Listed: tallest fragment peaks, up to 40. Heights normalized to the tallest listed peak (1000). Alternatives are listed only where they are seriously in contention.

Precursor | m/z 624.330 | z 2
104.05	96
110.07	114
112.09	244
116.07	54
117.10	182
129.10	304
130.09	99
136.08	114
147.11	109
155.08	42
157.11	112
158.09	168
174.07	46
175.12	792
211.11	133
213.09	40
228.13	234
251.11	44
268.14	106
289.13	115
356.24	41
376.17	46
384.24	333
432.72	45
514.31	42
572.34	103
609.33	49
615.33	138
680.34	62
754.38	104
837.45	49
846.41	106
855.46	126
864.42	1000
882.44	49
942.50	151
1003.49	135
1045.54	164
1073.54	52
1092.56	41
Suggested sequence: VQRPSLSSSMR, probability 99%
Chemical formula: C50H90N18O17S; Monoisotopic mass: 1246.6452 Da; Share of listed intensity explained: 73%; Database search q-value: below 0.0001; Species: Neurospora crassa; Order taken from the database: V1-Q2, P4-S5, L6-S8
Fragment assignments: 175.12 (y1) | 680.34 (y6) | 864.42 (y8) | 432.72 (y8 2+) | 228.13 (b2) | 384.24 (b3) | 855.46 (b8) | 942.50 (b9) | 1073.54 (b10) | 157.11 (y1-H2O) | 158.09 (y1-NH3) | 289.13 (y2-NH3) | 376.17 (y3-NH3) | 846.41 (y8-H2O) | 1003.49 (y9-NH3) | 211.11 (b2-NH3) | 837.45 (b8-H2O) | 356.24 (a3) | 1045.54 (a10) | 615.33 (prec-H2O 2+) | 104.05 (immonium M) | 112.09 (immonium R-NH3)

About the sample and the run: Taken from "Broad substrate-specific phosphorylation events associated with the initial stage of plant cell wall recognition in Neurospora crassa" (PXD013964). Source organism: Neurospora crassa. Experimental condition: strain: FGSC 2489; genotype: wild type; medium: Vogel's salts, pre-grown on 2% sucrose; treatment: D-xylose; dose: 2 mM; time: 2 minute. Proteins were digested with trypsin. Data acquired on Q Exactive.